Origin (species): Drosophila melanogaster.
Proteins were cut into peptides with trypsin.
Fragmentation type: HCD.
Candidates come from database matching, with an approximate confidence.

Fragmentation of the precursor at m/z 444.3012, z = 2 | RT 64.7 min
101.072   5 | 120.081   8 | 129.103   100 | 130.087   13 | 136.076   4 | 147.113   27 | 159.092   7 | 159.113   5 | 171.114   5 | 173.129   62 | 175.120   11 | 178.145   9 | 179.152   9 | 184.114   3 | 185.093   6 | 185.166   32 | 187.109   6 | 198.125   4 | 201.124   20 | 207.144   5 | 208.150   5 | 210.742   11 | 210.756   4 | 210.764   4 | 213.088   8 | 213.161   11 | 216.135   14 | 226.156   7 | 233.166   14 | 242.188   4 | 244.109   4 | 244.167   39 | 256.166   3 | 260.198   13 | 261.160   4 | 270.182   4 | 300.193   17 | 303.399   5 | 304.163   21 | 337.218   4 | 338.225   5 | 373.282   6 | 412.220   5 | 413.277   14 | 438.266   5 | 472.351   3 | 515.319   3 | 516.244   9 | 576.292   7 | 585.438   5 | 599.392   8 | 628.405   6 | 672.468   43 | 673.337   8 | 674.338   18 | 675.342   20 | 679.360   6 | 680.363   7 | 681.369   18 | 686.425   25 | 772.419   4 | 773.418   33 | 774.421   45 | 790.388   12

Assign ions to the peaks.
147.113 is y1 +K | 260.198 is y2 +I | 373.282 is y3 +I | 472.351 is y4 +V | 585.438 is y5 +L | 672.468 is y6 +S | 216.135 is b2 +SK | 515.319 is b5 +SLV | 628.405 is b6 +I | 129.103 is y1-H2O | 130.087 is y1-NH3 | 242.188 is y2-H2O | 198.125 is b2-H2O

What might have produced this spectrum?
- SKSLVIIK: 99%

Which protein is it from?
3-hydroxyisobutyryl-CoA hydrolase, mitochondrial (Hibch, Q86BP1), residues 87 to 94.

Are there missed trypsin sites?
Number missed: 1, directly after K2.

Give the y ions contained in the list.
y1, y2, y3, y4, y5 and y6.